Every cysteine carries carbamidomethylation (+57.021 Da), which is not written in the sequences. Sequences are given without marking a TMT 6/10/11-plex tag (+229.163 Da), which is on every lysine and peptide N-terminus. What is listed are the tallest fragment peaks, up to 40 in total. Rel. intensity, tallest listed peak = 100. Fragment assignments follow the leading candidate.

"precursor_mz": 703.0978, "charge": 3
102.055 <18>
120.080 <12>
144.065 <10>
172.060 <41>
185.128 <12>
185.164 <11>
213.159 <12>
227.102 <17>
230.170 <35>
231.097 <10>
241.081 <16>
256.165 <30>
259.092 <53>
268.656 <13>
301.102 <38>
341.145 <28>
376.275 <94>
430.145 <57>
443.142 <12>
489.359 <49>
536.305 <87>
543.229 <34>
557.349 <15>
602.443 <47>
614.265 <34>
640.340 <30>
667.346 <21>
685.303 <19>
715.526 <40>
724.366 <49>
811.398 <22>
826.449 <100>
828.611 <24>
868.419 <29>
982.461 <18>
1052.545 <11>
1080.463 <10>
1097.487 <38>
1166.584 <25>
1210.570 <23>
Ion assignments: {"376.275": "y1 +K", "489.359": "y2 +L", "602.443": "y3 +I", "715.526": "y4 +L", "828.611": "y5 +I", "557.349": "b3 +IVD", "826.449": "b6 +GPD", "1052.545": "b8 +PE", "1166.584": "b9 +N", "341.145": "int PEN", "102.055": "imm(E)", "230.170": "intact tag"}
ID: IVDGPDPENIILILK
Probability: 99%
Also possible: n/a
Modifications: only the fixed ones; Error: +0.5 ppm; Share of listed intensity explained: 39%; Protein match: J domain-containing protein (DNAJC13, A0ABI8A840); Protein's organism: Felis catus; Neutral mass: 2106.272 Da

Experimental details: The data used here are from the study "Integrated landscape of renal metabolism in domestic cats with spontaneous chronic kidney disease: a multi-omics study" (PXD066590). The origin of the sample is Felis catus. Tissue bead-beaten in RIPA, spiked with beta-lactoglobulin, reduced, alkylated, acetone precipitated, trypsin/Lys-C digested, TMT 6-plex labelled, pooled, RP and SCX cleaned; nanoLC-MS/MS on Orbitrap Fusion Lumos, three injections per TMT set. Sample details: material: kidney cortex. For digestion, trypsin was used. Instrument = Orbitrap Fusion Lumos.